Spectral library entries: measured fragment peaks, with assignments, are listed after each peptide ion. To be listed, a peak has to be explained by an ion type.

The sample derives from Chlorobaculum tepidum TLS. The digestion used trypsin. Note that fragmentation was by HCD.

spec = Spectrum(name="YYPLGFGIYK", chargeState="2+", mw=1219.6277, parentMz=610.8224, mzs=np.array([262.119,268.165,299.139,310.176,327.134,375.203,447.758,472.256,480.283,585.340,684.372,797.457,894.508]), intensities=np.array([9,10,100,30,6,16,29,12,14,18,61,32,74]), ion=["internal GFG","internal PLG","a2","y2","b2","internal LGFG","y8 2+","internal PLGFG","y4","internal PLGFGI","y6","y7","y8"])
Estimated confidence: 99%

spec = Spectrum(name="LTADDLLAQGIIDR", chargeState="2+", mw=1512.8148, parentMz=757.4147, mzs=np.array([185.128,187.144,197.128,201.123,215.139,227.175,229.118,268.165,273.119,288.120,290.146,302.098,344.144,401.204,403.146,403.230,415.182,498.220,516.232,573.336,611.304,629.312,683.378,684.367,701.395,772.432,868.488,885.516,998.601,1113.626,1228.654,1299.690]), intensities=np.array([4,21,27,8,19,4,7,11,4,5,8,17,6,8,13,11,5,16,12,30,11,5,7,13,30,100,6,82,33,27,38,39]), ion=["internal LA","a2","b2-H2O","internal DL-CO","b2","internal LL","internal DL","b3-H2O","y2-NH3","internal TAD","y2","internal ADD","internal DDL","b4","internal TADD","y3","internal ADDL","b5-H2O","b5","y5","b6-H2O","b6","y6-H2O","y6-NH3","y6","y7","y8-NH3","y8","y9","y10","y11","y12"])
Estimated confidence: 99%